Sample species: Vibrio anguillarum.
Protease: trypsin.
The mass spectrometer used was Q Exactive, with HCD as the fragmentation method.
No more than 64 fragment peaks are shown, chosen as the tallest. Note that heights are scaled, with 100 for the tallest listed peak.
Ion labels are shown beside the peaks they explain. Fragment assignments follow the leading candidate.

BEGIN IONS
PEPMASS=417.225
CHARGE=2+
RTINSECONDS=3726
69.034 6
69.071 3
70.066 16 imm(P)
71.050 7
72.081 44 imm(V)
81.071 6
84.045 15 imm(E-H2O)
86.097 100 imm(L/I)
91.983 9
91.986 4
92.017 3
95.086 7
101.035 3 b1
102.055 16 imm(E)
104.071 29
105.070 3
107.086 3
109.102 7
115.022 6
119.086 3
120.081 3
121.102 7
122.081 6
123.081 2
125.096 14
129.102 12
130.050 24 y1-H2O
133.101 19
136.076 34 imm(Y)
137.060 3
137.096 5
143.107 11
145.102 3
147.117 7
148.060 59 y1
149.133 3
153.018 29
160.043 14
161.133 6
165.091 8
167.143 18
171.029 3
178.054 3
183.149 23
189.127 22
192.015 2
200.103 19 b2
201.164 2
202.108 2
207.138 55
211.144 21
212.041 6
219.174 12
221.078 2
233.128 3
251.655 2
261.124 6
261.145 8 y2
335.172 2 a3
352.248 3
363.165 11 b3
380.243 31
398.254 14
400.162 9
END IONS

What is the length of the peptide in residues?
7 residues long.

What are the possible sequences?
  (carb)-GVYPIIE (highly likely, 90%)

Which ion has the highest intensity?
What appears at m/z 86.097 is imm(L/I), namely the immonium ion of leucine or isoleucine.

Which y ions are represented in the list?
y1 and y2.

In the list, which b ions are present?
b1, b2 and b3.